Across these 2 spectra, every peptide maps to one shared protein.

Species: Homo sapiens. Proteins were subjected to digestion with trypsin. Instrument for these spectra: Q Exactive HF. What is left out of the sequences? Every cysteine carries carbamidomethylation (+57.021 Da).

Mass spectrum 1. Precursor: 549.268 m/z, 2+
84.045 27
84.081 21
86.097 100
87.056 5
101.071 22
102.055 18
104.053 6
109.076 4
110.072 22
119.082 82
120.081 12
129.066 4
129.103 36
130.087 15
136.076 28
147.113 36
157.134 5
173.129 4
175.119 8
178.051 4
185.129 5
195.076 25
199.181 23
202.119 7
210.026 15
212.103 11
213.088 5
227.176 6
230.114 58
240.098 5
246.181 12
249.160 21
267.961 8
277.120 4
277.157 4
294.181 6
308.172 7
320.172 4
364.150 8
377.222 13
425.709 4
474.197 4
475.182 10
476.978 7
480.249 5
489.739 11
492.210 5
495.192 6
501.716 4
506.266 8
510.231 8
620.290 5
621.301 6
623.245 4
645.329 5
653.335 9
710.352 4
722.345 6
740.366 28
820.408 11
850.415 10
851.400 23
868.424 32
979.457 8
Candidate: TQQSFEMVK, firm
Peak labels: 84.045 (imm. E-H2O), 84.081 (imm. K-NH3), 101.071 (imm. Q), 102.055 (imm. E), 104.053 (imm. M), 120.081 (imm. F), 129.103 (y1-H2O+), 130.087 (y1-NH3+), 147.113 (y1+), 202.119 (a2+), 212.103 (b2-H2O+), 213.088 (b2-NH3+), 230.114 (b2+), 246.181 (y2+), 364.150 (internal SFE), 377.222 (y3+), 425.709 (y7-H2O++), 489.739 (y8-H2O++), 492.210 (internal QSFE), 495.192 (internal SFEM), 506.266 (y4+), 653.335 (y5+), 740.366 (y6+), 850.415 (y7-H2O+), 851.400 (y7-NH3+), 868.424 (y7+), 979.457 (y8-NH3+)

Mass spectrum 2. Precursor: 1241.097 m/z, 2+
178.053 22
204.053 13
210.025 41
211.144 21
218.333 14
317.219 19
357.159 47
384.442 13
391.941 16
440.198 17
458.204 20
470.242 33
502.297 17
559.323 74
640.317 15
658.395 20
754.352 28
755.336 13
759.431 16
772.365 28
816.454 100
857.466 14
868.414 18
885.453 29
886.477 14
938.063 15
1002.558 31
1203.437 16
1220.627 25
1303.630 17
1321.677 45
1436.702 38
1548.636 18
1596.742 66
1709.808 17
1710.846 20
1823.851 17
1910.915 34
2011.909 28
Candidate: LPMQTSNICDTSMSVGTVGGQGIK, firm
Peak labels: 211.144 (b2+), 317.219 (y3+), 357.159 (internal PMQ), 458.204 (internal PMQT), 470.242 (b4+), 502.297 (y5+), 559.323 (y6+), 640.317 (b6-H2O+), 658.395 (y7+), 754.352 (b7-H2O+), 755.336 (b7-NH3+), 759.431 (y8+), 772.365 (b7+), 816.454 (y9+), 868.414 (b8-NH3+), 885.453 (b8+), 1002.558 (y11+), 1220.627 (y13+), 1321.677 (y14+), 1436.702 (y15+), 1548.636 (b14-H2O+), 1596.742 (y16+), 1709.808 (y17+), 1823.851 (y18+), 1910.915 (y19+), 2011.909 (y20+)

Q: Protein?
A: Desmocollin-1 (DSC1, Q08554).

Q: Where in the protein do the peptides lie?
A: LPMQTSNICDTSMSVGTVGGQGIK (752-775), TQQSFEMVK (776-784).

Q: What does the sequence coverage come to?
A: 4% (33 of 894 residues).